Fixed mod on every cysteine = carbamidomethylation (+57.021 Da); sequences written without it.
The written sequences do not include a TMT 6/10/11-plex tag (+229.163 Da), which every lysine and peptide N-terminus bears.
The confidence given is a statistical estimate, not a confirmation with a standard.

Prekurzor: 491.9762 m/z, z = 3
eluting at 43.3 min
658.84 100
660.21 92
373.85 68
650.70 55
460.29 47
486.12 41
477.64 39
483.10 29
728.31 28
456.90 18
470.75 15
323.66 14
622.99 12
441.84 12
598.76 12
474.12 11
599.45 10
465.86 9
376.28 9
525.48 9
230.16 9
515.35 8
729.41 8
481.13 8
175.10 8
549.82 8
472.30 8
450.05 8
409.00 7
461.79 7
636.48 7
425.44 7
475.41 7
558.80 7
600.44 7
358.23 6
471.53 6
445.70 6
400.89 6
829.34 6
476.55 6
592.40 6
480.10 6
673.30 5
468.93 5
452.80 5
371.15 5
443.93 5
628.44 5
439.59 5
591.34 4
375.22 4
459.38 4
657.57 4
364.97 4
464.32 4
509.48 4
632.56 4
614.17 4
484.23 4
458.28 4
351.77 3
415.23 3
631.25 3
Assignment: QQLETLKR (confident, 98%)
Mods: only the fixed ones
Formula: C59[13C]8H118N16[15N]2O18
Calculated monoisotopic mass: 1472.9081 Da
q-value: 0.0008
Protein match: DNA-directed RNA polymerase III subunit RPC3 (POLR3C, Q9BUI4)
Organism: Homo sapiens
Precursor neutral mass: 1472.907 Da
What each peak is:
175.10: y1
358.23: b1
373.85: y4++
458.28: a2
515.35: y2-NH3
558.80: y7++
599.45: b3
650.70: b7++
728.31: b4
729.41: b4 13C
829.34: b5

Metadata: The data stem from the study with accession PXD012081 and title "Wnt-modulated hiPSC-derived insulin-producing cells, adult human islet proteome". Taxon: Homo sapiens. Sample conditions: run type: fraction series; material: hiPSC-derived pancreatic endocrine cells and adult pancreatic islets (mixed in TMT pool); extract: basic pH reversed-phase peptide fraction. The protease here was trypsin. Fragmentation was carried out by CID, with Orbitrap Fusion as the instrument. Fragments were measured at unit resolution, so match them within 0.5 m/z.